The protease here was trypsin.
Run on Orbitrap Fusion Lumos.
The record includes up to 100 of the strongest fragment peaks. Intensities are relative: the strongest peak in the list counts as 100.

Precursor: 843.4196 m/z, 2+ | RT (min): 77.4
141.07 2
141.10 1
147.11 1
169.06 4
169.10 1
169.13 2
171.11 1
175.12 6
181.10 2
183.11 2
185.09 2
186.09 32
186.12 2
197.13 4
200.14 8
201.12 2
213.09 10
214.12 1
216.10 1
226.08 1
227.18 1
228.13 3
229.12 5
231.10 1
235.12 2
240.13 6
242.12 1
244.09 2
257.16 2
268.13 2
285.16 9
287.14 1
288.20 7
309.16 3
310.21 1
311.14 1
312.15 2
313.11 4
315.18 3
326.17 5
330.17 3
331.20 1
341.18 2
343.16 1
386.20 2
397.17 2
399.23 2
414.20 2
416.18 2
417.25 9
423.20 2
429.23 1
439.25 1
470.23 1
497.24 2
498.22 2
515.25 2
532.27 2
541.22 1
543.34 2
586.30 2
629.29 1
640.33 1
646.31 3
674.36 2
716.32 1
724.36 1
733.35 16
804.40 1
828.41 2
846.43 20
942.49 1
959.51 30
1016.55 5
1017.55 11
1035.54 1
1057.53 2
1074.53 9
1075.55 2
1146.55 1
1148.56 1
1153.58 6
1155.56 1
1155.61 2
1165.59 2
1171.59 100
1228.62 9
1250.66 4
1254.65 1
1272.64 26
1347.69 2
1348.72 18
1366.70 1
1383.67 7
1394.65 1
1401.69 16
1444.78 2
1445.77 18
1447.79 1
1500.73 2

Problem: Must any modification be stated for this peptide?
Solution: No modification to report.

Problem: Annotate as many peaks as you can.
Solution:
y1: 175.12
y2: 288.20
y3: 417.25
y4: 532.27
y5: 646.31
y6: 733.35
y7: 846.43
y8: 959.51
y9: 1074.53
y10: 1171.59
y10++: 586.30
y11: 1272.64
y12: 1401.69
b2: 186.09
b3: 285.16
b4: 414.20
b5: 515.25
y3-H2O: 399.23
y5-NH3: 629.29
y6-NH3: 716.32
y7-H2O: 828.41
y8-NH3: 942.49
y9-NH3: 1057.53
y10-H2O: 1153.58
y12-H2O: 1383.67
b2-NH3: 169.06
b3-NH3: 268.13
b4-NH3: 397.17
b5-H2O: 497.24
b5-NH3: 498.22
a3: 257.16
a4: 386.20
LS-H2O internal: 183.11
PD-CO internal: 185.09
NV-CO internal: 186.12
LS internal: 201.12
PD internal: 213.09
NV internal: 214.12
IL internal: 227.18
VE internal: 229.12
ET internal: 231.10
VET-H2O internal: 312.15
PDI internal: 326.17
VET internal: 330.17
NVE internal: 343.16
PDIL internal: 439.25
PDILSN internal: 640.33

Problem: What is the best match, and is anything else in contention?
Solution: ANVETPDILSNDELR
Certainty: 0.99
Next best: n/a

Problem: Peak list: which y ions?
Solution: y1, y2, y3, y4, y5, y6, y7, y8, y9, y10, y11 and y12.